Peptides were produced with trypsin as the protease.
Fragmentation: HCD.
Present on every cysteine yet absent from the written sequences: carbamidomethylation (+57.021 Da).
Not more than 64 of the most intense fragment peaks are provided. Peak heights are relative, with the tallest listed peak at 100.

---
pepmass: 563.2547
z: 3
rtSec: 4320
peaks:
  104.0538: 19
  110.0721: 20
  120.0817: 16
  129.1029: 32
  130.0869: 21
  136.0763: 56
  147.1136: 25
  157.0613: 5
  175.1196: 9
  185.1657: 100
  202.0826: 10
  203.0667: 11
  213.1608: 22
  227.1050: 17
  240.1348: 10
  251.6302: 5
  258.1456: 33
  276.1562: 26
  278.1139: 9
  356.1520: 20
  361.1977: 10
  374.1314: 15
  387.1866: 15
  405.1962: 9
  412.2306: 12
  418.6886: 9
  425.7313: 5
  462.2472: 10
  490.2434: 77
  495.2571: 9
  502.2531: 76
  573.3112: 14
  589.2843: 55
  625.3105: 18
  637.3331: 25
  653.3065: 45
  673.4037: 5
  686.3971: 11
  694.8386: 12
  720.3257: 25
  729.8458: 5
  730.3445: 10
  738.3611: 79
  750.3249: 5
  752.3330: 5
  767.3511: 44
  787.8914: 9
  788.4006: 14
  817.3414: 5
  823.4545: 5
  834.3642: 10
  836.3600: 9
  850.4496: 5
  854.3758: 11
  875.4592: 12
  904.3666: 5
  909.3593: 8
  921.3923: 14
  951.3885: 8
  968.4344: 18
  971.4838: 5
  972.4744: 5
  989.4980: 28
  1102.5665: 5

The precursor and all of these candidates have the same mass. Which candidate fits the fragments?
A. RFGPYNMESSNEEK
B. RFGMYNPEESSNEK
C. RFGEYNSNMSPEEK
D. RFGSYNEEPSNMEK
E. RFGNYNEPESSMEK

C, i.e. RFGEYNSNMSPEEK.

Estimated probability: 99%
Marked peaks: imm M at 104.05, imm F at 120.08, y1-H2O at 129.10, y1-NH3 at 130.09, imm Y at 136.08, y1 at 147.11, internal-NS at 202.08, internal-PE at 227.11, y4++ at 251.63, y2-H2O at 258.15, y2 at 276.16, internal-YN at 278.11, b3 at 361.20, y3-H2O at 387.19, y3 at 405.20, b7-H2O++ at 418.69, a4 at 462.25, b4 at 490.24, y4 at 502.25, y5 at 589.28, a5 at 625.31, b5 at 653.31, y6 at 720.33, b6-NH3 at 750.32, b6 at 767.35, y7-NH3 at 817.34, y7 at 834.36, b7 at 854.38, y8-NH3 at 904.37, y8 at 921.39, b8-NH3 at 951.39, b8 at 968.43